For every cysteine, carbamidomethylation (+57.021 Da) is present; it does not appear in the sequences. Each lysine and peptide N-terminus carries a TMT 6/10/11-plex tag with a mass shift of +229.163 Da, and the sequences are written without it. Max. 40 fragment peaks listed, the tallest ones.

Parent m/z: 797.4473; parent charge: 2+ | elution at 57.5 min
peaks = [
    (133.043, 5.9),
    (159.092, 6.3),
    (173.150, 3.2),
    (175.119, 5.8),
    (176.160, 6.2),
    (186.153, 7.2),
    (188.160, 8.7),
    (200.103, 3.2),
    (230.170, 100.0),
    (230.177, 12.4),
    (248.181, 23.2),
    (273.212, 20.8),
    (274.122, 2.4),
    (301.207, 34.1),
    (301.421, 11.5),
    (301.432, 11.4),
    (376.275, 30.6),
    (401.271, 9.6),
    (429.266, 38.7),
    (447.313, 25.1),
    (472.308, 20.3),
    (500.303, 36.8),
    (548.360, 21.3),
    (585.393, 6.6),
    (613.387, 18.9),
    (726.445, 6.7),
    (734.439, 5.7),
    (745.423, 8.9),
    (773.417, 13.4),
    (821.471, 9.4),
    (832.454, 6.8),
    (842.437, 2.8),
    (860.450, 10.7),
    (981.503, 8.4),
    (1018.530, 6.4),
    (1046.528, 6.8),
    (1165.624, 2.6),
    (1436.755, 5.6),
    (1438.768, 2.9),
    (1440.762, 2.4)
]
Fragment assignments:
376.275 y(1) +K
447.313 y(2) +A
548.360 y(3) +T
734.439 y(4) +W
821.471 y(5) +S
981.503 y(6) +C
1165.624 y(8) +AL
301.207 b(1) +A
429.266 b(2) +Q
500.303 b(3) +A
613.387 b(4) +L
773.417 b(5) +C
860.450 b(6) +S
1046.528 b(7) +W
842.437 b(6)-H2O
273.212 a(1)
401.271 a(2)
472.308 a(3)
585.393 a(4)
745.423 a(5)
832.454 a(6)
1018.530 a(7)
200.103 int(QA)
274.122 int(LC)
133.043 immonium C(cam)
159.092 immonium W
230.170 cleaved tag
Best match: AQALCSWTAK (confident, 99%)
PTMs: only the fixed ones
Formula: C65[13C]8H118N16[15N]2O19S
Calculated mass: 1592.8750 Da
Intensity explained: 81%
Bond coverage: 9 of 9
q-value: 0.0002
Precursor neutral mass: 1592.880 Da

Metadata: Sample: Mus musculus. Experimental condition: run type: fraction series; material: hippocampus; time: 12 months of age; extract: RIPA-insoluble fraction (8 M urea, 2% SDS); tmt mix: wild type and N40K transgenic; fraction: 28. Cleavage enzyme: trypsin. Setup: Q Exactive HF, HCD.